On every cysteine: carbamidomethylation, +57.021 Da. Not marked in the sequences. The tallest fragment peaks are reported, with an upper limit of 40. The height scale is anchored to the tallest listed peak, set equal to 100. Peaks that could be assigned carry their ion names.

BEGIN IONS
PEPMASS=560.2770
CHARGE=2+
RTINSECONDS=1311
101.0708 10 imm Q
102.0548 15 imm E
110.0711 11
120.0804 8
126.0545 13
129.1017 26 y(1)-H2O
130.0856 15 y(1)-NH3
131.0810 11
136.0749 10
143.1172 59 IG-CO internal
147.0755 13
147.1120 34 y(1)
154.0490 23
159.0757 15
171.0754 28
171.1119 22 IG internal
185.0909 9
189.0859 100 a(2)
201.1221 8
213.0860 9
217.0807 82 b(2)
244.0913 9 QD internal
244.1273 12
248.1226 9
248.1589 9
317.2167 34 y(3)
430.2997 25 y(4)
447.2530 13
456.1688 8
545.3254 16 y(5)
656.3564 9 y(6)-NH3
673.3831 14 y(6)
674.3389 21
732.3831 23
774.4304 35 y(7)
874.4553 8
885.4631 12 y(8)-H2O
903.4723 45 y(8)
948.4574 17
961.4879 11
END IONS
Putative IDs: {"SEETQDIGIK": "99%"}
Theoretical neutral mass: 1118.5455 Da | Mass error: -5.4 ppm | Share of listed intensity explained: 66% | Cleavages seen: 7 of 9 | Observed mass: 1118.539 Da

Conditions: The sample originates from Actinia fragacea. Sample conditions: extract: SDT buffer protein extract, trypsin digest. Digest: trypsin. These are HCD spectra acquired on Q Exactive HF.